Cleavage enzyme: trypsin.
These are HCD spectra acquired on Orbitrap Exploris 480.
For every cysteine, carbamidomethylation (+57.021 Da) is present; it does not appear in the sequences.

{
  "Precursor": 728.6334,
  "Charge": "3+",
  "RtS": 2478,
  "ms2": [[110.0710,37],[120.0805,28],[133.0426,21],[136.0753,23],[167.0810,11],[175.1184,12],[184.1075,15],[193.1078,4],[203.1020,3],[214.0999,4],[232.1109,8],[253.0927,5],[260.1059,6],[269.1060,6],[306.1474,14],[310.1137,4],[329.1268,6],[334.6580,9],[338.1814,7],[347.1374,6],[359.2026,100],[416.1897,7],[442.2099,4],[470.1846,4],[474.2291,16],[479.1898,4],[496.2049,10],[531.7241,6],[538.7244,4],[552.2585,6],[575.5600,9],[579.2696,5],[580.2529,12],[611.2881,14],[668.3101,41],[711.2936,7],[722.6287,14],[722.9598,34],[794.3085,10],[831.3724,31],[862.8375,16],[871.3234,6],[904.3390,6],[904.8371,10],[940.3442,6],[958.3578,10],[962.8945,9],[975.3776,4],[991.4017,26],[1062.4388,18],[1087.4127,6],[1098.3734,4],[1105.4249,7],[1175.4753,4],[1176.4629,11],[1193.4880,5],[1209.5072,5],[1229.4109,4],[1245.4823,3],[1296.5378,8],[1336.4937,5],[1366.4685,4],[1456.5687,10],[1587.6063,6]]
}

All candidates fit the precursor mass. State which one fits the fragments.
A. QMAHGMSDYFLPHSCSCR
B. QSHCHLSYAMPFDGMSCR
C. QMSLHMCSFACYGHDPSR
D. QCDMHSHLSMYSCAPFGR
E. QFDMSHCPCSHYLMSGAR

C. Matched b and y ion counts: 3 for A, 2 for B, 24 for C, 2 for D and 1 for E.

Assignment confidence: 99%
Fragment ions: 110.0710 = immonium H | 120.0805 = immonium F | 133.0426 = immonium C(cam) | 136.0753 = immonium Y | 175.1184 = y1 | 232.1109 = a2 | 253.0927 = int(HD) | 260.1059 = b2 | 269.1060 = int(HM) | 306.1474 = y5++ | 310.1137 = int(GHD) | 329.1268 = b3-H2O | 334.6580 = y6++ | 338.1814 = int(SLH) | 347.1374 = b3 | 359.2026 = y3 | 416.1897 = y7++ | 442.2099 = b4-H2O | 474.2291 = y4 | 479.1898 = b8-H2O++ | 496.2049 = y8++ | 531.7241 = y9++ | 579.2696 = b5-H2O | 580.2529 = b5-NH3 | 611.2881 = y5 | 668.3101 = y6 | 711.2936 = b6-NH3 | 722.6287 = precursor-H2O+++ | 722.9598 = precursor-NH3+++ | 794.3085 = y13++ | 831.3724 = y7 | 862.8375 = y14++ | 871.3234 = b7-NH3 | 904.3390 = b15-H2O++ | 904.8371 = b15-NH3++ | 958.3578 = b8-NH3 | 962.8945 = y16++ | 975.3776 = b8 | 991.4017 = y8 | 1062.4388 = y9 | 1105.4249 = b9-NH3 | 1175.4753 = b10-H2O | 1176.4629 = b10-NH3 | 1193.4880 = b10 | 1209.5072 = y10 | 1296.5378 = y11 | 1336.4937 = b11-NH3 | 1456.5687 = y12 | 1587.6063 = y13